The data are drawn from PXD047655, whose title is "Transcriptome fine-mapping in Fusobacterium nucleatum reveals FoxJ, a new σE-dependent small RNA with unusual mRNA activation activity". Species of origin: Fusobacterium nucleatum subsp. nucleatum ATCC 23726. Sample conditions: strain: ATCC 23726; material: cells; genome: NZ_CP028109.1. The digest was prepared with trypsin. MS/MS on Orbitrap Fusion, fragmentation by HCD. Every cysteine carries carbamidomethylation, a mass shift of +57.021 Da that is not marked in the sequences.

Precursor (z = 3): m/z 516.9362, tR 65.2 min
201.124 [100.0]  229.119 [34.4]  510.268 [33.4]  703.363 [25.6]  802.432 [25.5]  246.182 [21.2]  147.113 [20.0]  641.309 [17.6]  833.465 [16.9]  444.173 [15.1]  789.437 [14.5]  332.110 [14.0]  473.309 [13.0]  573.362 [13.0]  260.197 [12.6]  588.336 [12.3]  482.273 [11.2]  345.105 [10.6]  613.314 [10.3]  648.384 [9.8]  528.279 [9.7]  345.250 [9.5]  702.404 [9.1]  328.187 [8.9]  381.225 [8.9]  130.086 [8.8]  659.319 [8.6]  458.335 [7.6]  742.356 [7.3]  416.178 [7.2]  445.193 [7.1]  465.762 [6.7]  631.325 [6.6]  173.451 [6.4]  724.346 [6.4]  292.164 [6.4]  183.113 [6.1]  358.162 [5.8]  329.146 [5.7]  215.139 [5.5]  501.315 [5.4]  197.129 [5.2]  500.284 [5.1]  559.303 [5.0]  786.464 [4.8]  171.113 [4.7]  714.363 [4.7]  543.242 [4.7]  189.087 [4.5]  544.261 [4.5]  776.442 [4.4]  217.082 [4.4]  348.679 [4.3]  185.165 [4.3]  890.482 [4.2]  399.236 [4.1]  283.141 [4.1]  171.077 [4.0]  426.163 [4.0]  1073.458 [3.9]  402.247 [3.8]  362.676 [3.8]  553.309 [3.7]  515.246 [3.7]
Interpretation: EIREMTSEDLVVK, probability 99%
Modified residues: none; Chemical formula: C65H113N17O24S; Mass error: +0.2 ppm; Intensity explained: 37%; Bond coverage: 10 of 12; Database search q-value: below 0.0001
Ions assigned: y1-NH3 (130.086) | y1 (147.113) | a2 (215.139) | y2 (246.182) | int. DLV (328.187) | int. SED (332.110) | y3 (345.250) | int. EDL (358.162) | b3-H2O (381.225) | b3 (399.236) | int. SEDL (445.193) | y4 (458.335) | a4 (500.284) | b4-H2O (510.268) | b4 (528.279) | y5 (573.362) | a5 (631.325) | b5-H2O (641.309) | b5 (659.319) | y6 (702.404) | b6-H2O (742.356) | y7 (789.437) | y8 (890.482) | b9-H2O (1073.458)